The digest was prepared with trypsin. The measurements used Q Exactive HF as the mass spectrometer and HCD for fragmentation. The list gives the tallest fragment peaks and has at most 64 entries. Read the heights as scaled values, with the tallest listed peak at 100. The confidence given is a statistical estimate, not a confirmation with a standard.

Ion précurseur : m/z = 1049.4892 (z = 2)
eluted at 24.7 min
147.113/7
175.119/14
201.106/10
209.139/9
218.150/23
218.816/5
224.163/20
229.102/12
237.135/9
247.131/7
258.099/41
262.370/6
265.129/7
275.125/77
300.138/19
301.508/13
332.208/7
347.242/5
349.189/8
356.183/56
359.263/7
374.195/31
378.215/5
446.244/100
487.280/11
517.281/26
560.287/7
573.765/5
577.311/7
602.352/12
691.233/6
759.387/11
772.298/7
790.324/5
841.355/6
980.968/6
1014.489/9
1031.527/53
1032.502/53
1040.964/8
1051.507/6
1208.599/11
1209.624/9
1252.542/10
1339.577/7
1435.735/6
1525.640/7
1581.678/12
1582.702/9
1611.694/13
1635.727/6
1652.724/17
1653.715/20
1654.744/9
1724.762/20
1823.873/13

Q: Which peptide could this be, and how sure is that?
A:
#1 HHVISNASC(+57.02)TTNC(+57.02)VAPMAK | 99%

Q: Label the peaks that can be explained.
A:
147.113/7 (y1)
175.119/14 (?)
201.106/10 (PM-CO internal)
209.139/9 (HV-CO internal)
218.150/23 (y2)
218.816/5 (?)
224.163/20 (?)
229.102/12 (PM internal)
237.135/9 (HV internal)
247.131/7 (a2)
258.099/41 (?)
262.370/6 (?)
265.129/7 (?)
275.125/77 (b2)
300.138/19 (APM internal)
301.508/13 (?)
332.208/7 (?)
347.242/5 (?)
349.189/8 (y3)
356.183/56 (b3-H2O)
359.263/7 (?)
374.195/31 (b3)
378.215/5 (?)
446.244/100 (y4)
487.280/11 (b4)
517.281/26 (y5)
560.287/7 (?)
573.765/5 (?)
577.311/7 (?)
602.352/12 (?)
691.233/6 (?)
759.387/11 (b7)
772.298/7 (?)
790.324/5 (?)
841.355/6 (?)
980.968/6 (y18++)
1014.489/9 (?)
1031.527/53 (?)
1032.502/53 (?)
1040.964/8 (parent-NH3++)
1051.507/6 (?)
1208.599/11 (?)
1209.624/9 (?)
1252.542/10 (y11)
1339.577/7 (y12)
1435.735/6 (?)
1525.640/7 (?)
1581.678/12 (b14)
1582.702/9 (?)
1611.694/13 (y15)
1635.727/6 (b15-NH3)
1652.724/17 (b15)
1653.715/20 (b15 isotope)
1654.744/9 (?)
1724.762/20 (y16)
1823.873/13 (y17)

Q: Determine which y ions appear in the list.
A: y1, y2, y3, y4, y5, y11, y12, y15, y16, y17 and y18.

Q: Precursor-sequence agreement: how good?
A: The theoretical value, m/z 1049.4850, yields a relative error of +4.0 ppm.